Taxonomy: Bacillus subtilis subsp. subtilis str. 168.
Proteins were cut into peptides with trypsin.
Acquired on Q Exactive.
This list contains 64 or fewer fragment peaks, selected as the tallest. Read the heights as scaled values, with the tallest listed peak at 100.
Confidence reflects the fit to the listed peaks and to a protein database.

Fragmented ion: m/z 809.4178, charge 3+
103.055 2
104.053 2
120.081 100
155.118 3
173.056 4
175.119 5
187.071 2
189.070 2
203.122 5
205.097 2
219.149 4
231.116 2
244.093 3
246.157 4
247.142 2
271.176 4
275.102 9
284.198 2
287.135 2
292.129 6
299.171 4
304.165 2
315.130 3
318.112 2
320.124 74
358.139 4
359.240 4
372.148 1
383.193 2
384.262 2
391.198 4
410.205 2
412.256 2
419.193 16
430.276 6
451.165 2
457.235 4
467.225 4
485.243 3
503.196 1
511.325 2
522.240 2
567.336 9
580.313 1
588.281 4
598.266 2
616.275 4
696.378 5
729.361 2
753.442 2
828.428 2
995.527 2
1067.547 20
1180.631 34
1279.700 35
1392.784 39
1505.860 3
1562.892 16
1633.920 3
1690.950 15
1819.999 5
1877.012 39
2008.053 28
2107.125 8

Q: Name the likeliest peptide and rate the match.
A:
1. DGFVMGEGAGIIVLEELEHALAR - very strong

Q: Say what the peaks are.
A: imm(M) (104.053), imm(F) (120.081), b2 (173.056), y1 (175.119), GE internal (187.071), MG internal (189.070), VM-CO internal (203.122), GF internal (205.097), FV-CO internal (219.149), VM internal (231.116), GEG internal (244.093), y2 (246.157), FV internal (247.142), GII internal (284.198), a3 (292.129), GAGI internal (299.171), GFV internal (304.165), GEGA internal (315.130), MGE internal (318.112), b3 (320.124), y3 (359.240), a4 (391.198), b4 (419.193), y4 (430.276), y5 (567.336), y6 (696.378), y13^2 (753.442), y19-H2O^2 (995.527), y9 (1067.547), y10 (1180.631), y11 (1279.700), y12 (1392.784), y13 (1505.860), y14 (1562.892), y15 (1633.920), y16 (1690.950), y17 (1819.999), y18 (1877.012), y19 (2008.053), y20 (2107.125)

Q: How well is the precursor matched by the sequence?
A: The error is +0.2 ppm, given a calculated m/z of 809.4177.

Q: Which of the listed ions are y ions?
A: y1, y2, y3, y4, y5, y6, y9, y10, y11, y12, y13, y14, y15, y16, y17, y18, y19 and y20.